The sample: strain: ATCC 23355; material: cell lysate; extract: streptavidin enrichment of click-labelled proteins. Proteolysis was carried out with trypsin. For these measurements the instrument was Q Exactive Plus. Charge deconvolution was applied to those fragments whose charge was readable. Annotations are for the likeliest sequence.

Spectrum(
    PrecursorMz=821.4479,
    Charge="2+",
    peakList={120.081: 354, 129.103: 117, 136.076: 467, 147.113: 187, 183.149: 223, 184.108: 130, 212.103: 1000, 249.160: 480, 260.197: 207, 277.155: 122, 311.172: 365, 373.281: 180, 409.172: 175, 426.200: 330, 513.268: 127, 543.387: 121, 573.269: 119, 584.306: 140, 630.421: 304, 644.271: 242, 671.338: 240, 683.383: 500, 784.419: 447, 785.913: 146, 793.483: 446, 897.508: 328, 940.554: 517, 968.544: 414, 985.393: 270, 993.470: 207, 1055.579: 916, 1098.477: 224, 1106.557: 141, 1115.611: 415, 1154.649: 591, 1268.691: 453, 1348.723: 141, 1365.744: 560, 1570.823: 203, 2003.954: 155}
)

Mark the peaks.
y1 +K = 147.11 | y2 +L = 260.20 | y3 +I = 373.28 | y5 +GI = 543.39 | y6 +S = 630.42 | y7 +Y = 793.48 | y8 +F = 940.55 | y9 +D = 1055.58 | y10 +V = 1154.65 | y11 +N = 1268.69 | y12 +P = 1365.74 | b2 +LY = 277.16 | y1-H2O = 129.10 | y12-NH3 = 1348.72 | a2 = 249.16 | internal-PN-CO = 184.11 | internal-PN = 212.10 | internal-PNV = 311.17 | internal-PNVD = 426.20 | internal-PNVDF = 573.27 | immonium F = 120.08 | immonium Y = 136.08

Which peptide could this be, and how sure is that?
LYPNVDFYSGIILK
Conf.: almost certain, 99%

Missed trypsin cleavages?
Missed cleavages: none.

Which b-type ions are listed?
b2.